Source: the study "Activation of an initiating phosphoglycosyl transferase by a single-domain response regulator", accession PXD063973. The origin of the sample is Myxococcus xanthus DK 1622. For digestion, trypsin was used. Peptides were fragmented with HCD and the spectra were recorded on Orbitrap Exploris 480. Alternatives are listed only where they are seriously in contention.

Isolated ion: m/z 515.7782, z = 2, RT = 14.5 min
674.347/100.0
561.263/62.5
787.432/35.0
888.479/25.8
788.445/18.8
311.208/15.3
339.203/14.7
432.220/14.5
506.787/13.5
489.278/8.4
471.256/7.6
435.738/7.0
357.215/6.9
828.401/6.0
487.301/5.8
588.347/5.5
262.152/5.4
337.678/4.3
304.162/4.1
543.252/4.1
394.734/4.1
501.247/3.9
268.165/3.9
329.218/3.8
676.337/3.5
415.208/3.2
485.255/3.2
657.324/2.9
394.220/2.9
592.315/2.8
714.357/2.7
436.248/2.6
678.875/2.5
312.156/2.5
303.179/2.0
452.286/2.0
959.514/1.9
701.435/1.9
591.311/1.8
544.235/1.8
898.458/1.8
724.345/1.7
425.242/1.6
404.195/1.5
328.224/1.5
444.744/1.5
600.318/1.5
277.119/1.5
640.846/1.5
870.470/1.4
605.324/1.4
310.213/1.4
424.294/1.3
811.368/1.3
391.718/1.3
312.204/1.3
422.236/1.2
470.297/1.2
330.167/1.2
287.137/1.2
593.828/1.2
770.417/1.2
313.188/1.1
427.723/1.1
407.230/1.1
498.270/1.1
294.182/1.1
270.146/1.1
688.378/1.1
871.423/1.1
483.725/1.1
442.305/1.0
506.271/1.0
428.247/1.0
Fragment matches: 304.162 y2, 432.220 y3, 561.263 y4, 674.347 y5, 337.678 y5^2, 787.432 y6, 394.220 y6^2, 888.479 y7, 444.744 y7^2, 959.514 y8, 357.215 b4, 470.297 b5, 287.137 y2-NH3, 543.252 y4-H2O, 544.235 y4-NH3, 657.324 y5-NH3, 870.470 y7-H2O, 435.738 y7-H2O^2, 471.256 y8-H2O^2, 339.203 b4-H2O, 452.286 b5-H2O, 329.218 a4, 442.305 a5, 310.213 internal TLI-H2O, 328.224 internal TLI
Ranked matches:
1) AATLIEQER | 99%
Mods: none | Elemental formula: C43H75N13O16 | Precursor mass error: -3.5 ppm | Bonds covered: 7 of 8 | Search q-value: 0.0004 | Protein match: Uncharacterized protein (MXAN_5190, Q1D1Y0) | Protein positions: 109-117